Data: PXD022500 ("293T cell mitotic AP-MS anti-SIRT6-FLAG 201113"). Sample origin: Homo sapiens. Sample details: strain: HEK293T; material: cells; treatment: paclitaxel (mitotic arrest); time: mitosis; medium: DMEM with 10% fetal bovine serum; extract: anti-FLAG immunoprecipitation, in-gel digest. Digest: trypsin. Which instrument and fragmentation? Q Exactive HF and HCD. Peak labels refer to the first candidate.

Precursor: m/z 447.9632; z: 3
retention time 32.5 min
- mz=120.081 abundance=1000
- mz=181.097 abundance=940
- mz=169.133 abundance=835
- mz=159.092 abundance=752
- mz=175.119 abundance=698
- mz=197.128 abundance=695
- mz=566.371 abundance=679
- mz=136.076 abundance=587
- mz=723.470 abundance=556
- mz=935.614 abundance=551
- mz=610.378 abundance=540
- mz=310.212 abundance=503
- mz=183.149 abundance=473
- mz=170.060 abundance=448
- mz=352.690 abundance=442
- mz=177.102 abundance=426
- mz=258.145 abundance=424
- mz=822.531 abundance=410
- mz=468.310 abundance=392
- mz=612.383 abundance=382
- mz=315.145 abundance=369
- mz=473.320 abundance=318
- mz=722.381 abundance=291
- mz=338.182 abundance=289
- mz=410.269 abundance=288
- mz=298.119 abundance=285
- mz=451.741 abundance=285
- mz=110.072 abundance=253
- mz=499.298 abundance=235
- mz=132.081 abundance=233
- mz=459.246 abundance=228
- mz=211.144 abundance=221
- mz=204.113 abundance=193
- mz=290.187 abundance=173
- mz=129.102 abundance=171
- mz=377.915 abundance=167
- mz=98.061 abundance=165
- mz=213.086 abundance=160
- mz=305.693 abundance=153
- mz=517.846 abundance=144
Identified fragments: 175.119 -> y1 +R; 473.320 -> y3 +LK[Carbamidomethyl]; 610.378 -> y4 +H; 305.693 -> y4^2; 822.531 -> y6 +VL; 935.614 -> y7 +L; 468.310 -> y7^2; 517.846 -> y8^2 +V; 566.371 -> y9^2 +P; 377.915 -> y9^3; 410.269 -> y10^3 +P; 211.144 -> b2 +LP; 290.187 -> b3-H2O; 183.149 -> a2; 310.212 -> PVL internal; 110.072 -> imm(H)
Putative peptide: LPPVLVLHLK[Carbamidomethyl]R - 70%
Measured neutral mass: 1340.868 Da